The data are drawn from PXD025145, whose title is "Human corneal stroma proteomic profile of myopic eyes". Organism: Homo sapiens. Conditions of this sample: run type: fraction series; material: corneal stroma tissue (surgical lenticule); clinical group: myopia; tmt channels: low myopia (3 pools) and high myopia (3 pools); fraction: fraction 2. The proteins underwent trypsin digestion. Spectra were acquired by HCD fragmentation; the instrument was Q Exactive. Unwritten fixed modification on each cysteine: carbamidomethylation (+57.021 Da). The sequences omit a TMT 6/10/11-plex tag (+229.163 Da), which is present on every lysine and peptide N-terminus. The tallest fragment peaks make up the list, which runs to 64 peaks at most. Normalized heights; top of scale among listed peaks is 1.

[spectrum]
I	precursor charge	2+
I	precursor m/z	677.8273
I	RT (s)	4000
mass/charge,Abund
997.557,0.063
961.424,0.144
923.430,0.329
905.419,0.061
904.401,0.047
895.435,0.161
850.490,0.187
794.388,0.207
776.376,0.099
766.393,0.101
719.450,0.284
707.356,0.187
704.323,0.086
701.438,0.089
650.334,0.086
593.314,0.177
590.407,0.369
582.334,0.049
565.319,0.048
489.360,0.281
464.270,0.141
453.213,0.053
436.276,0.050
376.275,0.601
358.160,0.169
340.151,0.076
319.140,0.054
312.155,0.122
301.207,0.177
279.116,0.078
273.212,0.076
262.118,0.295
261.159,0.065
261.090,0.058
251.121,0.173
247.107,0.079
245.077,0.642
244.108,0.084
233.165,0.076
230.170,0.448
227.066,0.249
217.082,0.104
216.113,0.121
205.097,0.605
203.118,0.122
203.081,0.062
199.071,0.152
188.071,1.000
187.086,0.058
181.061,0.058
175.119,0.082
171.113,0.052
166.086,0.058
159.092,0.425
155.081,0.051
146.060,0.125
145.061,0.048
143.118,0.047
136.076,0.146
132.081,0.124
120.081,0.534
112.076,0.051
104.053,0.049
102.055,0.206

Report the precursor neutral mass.
1353.640 Da, i.e. (m/z − 1.00728) × 2.

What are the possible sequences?
AYEGGSELGGW - 0.99

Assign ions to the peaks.
  205.10 y1
  230.17 whole tag
  159.09 imm W
  923.43 b7
  262.12 y2
  794.39 b6
  102.06 imm E
  707.36 b5
  593.31 b3
  301.21 b1
  895.44 a7
  136.08 imm Y
  464.27 b2
  766.39 a6
  776.38 b6-H2O
  650.33 b4
  244.11 y2-H2O
  273.21 a1
  905.42 b7-H2O
  187.09 y1-H2O
  319.14 y3
  436.28 a2
  565.32 a3

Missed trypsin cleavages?
Zero missed sites.

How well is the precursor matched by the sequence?
The theoretical value, m/z 677.8275, yields a relative error of -0.2 ppm.

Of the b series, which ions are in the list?
b1, b2, b3, b4, b5, b6 and b7.

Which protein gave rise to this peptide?
Inactive carboxypeptidase-like protein X2 (CPXM2, Q8N436), residues 430 to 440.